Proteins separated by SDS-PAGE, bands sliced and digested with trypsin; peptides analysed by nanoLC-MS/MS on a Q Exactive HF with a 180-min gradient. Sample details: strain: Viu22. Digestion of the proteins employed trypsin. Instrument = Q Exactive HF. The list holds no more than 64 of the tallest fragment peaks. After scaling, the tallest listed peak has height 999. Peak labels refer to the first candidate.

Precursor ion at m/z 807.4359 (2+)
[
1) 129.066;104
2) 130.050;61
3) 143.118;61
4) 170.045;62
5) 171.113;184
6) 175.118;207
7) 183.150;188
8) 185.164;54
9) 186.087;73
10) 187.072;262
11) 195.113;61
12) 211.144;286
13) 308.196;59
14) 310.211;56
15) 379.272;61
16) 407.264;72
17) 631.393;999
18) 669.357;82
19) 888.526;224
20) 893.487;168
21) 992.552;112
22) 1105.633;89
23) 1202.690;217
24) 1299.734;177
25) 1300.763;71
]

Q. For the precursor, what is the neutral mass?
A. In daltons, 1612.857, from (m/z − 1.00728) × 2.

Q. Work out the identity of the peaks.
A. 129.066: b2, 175.118: y1, 183.150: internal PL-CO, 186.087: b3, 187.072: internal GE, 195.113: internal PP, 211.144: internal PL, 308.196: internal PPL, 310.211: internal PLV, 407.264: internal PPLV, 631.393: y5, 669.357: internal PPLVFD, 893.487: y7, 992.552: y8, 1105.633: y9, 1202.690: y10, 1299.734: y11

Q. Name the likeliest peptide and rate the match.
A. GAGEPPLVFDPFLVR
Confidence in the match: 99%

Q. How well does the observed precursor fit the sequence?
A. The expected m/z is 807.4379, making the error -2.5 ppm.

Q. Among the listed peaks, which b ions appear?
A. b2 and b3.

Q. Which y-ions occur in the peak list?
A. y1, y5, y7, y8, y9, y10 and y11.

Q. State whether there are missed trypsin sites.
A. None were missed.